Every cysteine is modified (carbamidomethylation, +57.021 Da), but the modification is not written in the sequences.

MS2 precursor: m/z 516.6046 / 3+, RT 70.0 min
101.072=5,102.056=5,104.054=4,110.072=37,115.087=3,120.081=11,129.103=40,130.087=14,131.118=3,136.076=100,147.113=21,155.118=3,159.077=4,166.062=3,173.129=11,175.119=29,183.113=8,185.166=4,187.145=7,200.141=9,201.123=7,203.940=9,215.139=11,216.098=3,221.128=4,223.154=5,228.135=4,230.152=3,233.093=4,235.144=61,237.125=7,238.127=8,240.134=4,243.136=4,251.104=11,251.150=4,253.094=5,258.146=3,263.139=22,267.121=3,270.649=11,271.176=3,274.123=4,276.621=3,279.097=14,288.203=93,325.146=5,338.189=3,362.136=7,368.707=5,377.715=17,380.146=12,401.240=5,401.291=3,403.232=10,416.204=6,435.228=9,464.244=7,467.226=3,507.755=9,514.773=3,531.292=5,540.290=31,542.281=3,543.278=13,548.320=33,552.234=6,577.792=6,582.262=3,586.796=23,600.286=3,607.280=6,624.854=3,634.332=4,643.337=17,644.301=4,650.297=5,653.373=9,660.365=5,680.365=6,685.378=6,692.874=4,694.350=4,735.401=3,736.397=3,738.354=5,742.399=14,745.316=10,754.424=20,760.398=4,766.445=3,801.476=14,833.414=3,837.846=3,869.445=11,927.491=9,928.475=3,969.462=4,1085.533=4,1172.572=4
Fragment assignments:
175.119,y1 +R
288.203,y2 +I
548.320,y4 +PY
685.378,y5 +H
742.399,y6 +G
927.491,y8 +GQ
464.244,y8^2
514.773,y9^2 +T
543.278,y10^2 +G
1172.572,y11 +S
586.796,y11^2
643.337,y12^2 +L
692.874,y13^2 +V
263.139,b2 +YV
271.176,y2-17
531.292,y4-17
577.792,y11-18^2
634.332,y12-18^2
235.144,a2
159.077,int GT
173.129,int LS-28
183.113,int LS-18
201.123,int LS
216.098,int GTG
240.134,int LSG-18
258.146,int LSG
101.072,immonium Q
110.072,immonium H
136.076,immonium Y
Proposed sequence: YVLSGTGQGHPYIR - very high
PTMs: none
Calculated mass: 1546.7892 Da
Error: +1.8 ppm
From protein: Xin actin-binding repeat-containing protein 1 (XIRP1, Q702N8)
Species: Homo sapiens
Measured neutral mass: 1546.792 Da
Order not shown by the fragments: G7-Q8, P11-Y12

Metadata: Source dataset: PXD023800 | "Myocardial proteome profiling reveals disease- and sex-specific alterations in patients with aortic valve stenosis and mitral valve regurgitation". The sample is from Homo sapiens. Sample details: run type: pooled QC; method: Q Exactive HF-X, label-free data-dependent acquisition, unfractionated. For digestion, trypsin was used. How were the ions fragmented? By HCD.